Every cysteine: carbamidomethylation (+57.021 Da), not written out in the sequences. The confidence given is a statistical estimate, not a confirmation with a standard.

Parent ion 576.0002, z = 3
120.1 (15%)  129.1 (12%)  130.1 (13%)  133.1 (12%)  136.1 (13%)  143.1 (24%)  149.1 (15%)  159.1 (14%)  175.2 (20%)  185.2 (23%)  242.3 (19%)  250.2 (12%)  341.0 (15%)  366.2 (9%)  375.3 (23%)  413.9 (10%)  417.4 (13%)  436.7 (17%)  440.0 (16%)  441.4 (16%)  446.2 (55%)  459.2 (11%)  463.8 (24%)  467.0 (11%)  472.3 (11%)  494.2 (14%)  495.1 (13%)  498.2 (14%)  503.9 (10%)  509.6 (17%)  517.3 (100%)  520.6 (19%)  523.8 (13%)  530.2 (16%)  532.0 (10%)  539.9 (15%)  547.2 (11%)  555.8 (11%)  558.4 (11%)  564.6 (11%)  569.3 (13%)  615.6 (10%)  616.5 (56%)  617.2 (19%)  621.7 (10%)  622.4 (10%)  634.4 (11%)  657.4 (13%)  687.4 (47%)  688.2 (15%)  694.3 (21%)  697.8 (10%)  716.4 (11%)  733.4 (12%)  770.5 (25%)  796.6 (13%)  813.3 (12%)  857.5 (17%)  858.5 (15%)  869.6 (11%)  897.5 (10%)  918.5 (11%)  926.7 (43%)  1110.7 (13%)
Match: LAASNAELVGLAVAAVTR
Match confidence: near certain, 99%
Could also be: none in contention
Share of listed intensity explained: 44%
Bonds covered: 11 of 17
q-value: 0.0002
Protein's organism: Methylorubrum extorquens
Precursor neutral mass: 1724.979 Da
Order taken from the database: L1-A2, A3-E7, V16-T17
Peaks accounted for: y1 = 175.2, y3 = 375.3, y4 = 446.2, y5 = 517.3, y6 = 616.5, y7 = 687.4, y9 = 857.5, b2 = 185.2, b7 = 657.4, b8 = 770.5, b9 = 869.6, b10 = 926.7, b10^2 = 463.8, b11^2 = 520.6, b12 = 1110.7, b12^2 = 555.8

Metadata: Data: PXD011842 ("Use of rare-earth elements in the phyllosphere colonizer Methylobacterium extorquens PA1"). Derived from Methylorubrum extorquens PA1. Sample details: strain: PA1; material: bacterial cells. Digestion was done with trypsin. Tandem mass spectra were obtained on Orbitrap Fusion by means of HCD fragmentation. MS2 resolution: low (0.5 m/z tolerance).